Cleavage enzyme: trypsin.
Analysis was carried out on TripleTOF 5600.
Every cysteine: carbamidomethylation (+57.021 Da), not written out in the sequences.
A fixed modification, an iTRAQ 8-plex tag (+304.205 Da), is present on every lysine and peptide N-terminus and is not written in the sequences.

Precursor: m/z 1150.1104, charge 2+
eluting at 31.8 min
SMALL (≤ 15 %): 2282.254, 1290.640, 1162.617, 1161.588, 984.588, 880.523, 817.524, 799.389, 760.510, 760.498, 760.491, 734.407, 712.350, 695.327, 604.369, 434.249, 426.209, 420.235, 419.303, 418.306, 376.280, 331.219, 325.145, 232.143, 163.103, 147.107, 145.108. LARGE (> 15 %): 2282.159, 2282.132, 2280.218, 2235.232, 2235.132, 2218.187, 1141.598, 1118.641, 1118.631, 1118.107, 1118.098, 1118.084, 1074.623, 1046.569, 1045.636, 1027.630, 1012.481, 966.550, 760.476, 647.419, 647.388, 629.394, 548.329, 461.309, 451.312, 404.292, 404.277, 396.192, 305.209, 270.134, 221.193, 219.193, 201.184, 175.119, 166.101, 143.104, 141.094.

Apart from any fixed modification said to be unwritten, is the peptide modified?
Yes. Modification(s): oxidation on M15.

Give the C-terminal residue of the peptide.
Arginine [R].

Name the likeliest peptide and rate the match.
#1 VGSVLGQENVNVSFM[Oxidation]SVGR	0.99

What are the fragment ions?
404.277 b1+, 1118.107 parent-CH4SO++, 647.419 b4+, 548.329 b3+, 1074.623 b8+, 629.394 b4-H2O+, 461.309 b2+, 1012.481 y9+, 1141.598 parent-NH3++, 175.119 y1+, 376.280 a1+, 760.491 b5+, 232.143 y2+, 695.327 y6-NH3+, 799.389 y7+, 817.524 b6+, 712.350 y6+

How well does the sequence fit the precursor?
m/z (calc) = 1150.1045; error = +5.1 ppm.

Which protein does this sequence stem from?
D-3-phosphoglycerate dehydrogenase (Ahy_B09g099960, A0A444XV99), residues 542 to 560; the same sequence is also encoded elsewhere (other genes: 2).

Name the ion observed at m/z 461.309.
The peak at m/z 461.309 belongs to b2+, i.e. the first 2 residues (VG), charge 1+.

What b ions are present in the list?
b1, b2, b3, b4, b5, b6 and b8.